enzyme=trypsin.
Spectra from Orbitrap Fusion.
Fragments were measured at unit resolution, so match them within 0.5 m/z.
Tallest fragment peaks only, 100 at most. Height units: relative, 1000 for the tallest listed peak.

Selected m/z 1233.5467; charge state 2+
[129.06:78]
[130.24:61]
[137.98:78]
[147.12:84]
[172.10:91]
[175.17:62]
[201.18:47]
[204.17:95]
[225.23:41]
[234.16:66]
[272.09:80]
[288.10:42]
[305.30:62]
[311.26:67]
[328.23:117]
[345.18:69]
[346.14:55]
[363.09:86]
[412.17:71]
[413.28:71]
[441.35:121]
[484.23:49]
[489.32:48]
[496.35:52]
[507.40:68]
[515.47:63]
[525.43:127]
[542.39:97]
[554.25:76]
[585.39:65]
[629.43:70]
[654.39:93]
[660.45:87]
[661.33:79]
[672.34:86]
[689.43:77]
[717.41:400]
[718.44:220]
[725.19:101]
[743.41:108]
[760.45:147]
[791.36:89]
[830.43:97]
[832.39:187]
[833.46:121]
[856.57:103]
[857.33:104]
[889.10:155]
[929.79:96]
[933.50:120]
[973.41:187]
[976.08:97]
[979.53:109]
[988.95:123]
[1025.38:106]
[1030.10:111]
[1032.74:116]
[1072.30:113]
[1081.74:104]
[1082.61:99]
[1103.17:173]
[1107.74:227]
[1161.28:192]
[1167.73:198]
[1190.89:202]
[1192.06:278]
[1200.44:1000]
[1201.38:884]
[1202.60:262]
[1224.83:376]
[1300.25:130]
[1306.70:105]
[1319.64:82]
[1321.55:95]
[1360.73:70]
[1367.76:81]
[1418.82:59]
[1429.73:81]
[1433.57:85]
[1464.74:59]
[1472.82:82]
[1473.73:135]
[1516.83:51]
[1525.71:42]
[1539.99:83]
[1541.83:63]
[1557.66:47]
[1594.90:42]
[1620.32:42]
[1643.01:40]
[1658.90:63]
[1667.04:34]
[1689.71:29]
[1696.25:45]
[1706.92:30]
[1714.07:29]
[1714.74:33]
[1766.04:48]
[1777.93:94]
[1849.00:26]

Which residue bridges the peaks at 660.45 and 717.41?
The difference is 56.96, which corresponds to glycine (G), residue mass 57.02.

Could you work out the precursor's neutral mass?
Evaluating 2 × (m/z − 1.00728) gives 2465.079 Da.

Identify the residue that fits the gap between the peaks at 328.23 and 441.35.
The difference is 113.12, which corresponds to leucine or isoleucine (L/I), residue mass 113.08.

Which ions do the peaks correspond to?
| m/z | ion |
|---|---|
| 147.12 | y1 |
| 234.16 | y2 |
| 660.45 | y6 |
| 717.41 | y7 |
| 832.39 | y8 |
| 933.50 | y9 |
| 1472.82 | y14 |
| 1777.93 | y17 |
| 172.10 | b2 |
| 328.23 | b4 |
| 441.35 | b5 |
| 542.39 | b6 |
| 689.43 | b7 |
| 760.45 | b8 |
| 345.18 | y3-18 |
| 1689.71 | y16-17 |
| 311.26 | b4-17 |
| 525.43 | b6-17 |
| 672.34 | b7-17 |
| 743.41 | b8-17 |
| 830.43 | b9-17 |
| 1516.83 | b15-17 |
| 1167.73 | y23-18^2+ or y11 |
| 1224.83 | parent-18^2+ |
| 718.44 | y7 13C |
| 833.46 | y8 13C |

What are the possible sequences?
NGVGLTFASM(ox)GM(ox)TSFTDGPAEESK
Estimated probability: 0.99